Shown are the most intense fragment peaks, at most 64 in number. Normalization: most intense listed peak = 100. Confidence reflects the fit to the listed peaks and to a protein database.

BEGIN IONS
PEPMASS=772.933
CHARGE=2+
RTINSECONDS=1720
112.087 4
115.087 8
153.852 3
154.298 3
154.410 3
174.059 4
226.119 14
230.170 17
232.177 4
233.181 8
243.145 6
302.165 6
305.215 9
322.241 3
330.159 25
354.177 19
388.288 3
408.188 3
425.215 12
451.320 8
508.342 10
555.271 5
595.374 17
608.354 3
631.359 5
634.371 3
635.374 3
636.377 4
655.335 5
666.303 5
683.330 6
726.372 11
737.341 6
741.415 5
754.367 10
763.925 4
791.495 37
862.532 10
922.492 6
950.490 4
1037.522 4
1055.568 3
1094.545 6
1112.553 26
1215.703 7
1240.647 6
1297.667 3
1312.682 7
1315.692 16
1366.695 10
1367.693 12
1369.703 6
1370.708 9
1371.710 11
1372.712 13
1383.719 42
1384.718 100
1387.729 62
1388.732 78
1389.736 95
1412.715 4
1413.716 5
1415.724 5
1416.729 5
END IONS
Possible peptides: {"(ac)-MRPQQAPVSGK(tmtpro)": 0.99}
Formula: C60[13C]7H114N18[15N]2O19S | Theoretical neutral mass: 1543.8465 Da | Explained intensity: 29% | Bond coverage: 8 of 10 | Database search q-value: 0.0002 | Protein: Golgin subfamily A member 7 (GOLGA7, Q7Z5G4) | Position in protein: 1-11 | Protein's organism: Homo sapiens | Precursor neutral mass: 1543.851 Da | Stretches of unproven order: P3-Q4, P7-V8
Assigned peaks: 451.32 y1 +K(tmtpro), 508.34 y2 +G, 595.37 y3 +S, 791.50 y5 +PV, 862.53 y6 +A, 1215.70 y9 +PQQ, 608.35 y9²⁺, 174.06 b1 +(ac)-M, 330.16 b2 +R, 555.27 b4 +PQ, 683.33 b5 +Q, 754.37 b6 +A, 950.49 b8 +PV, 1037.52 b9 +S, 1094.55 b10 +G, 666.30 b5-NH3, 737.34 b6-NH3, 302.17 a2, 655.34 a5, 726.37 a6, 922.49 a8, 763.93 precursor-H2O²⁺, 354.18 internal PQQ, 425.22 internal PQQA, 112.09 immonium R-NH3, 305.22 tag ion

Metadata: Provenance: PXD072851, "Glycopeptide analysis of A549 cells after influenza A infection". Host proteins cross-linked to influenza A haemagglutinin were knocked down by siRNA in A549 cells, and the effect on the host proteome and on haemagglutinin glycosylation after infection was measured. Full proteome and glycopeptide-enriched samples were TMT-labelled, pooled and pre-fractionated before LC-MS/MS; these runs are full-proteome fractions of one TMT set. Experimental condition: organism: Homo sapiens; influenza A virus; strain: A549; material: cells; fraction: F13. The digesting enzyme was trypsin. Fragmentation: HCD.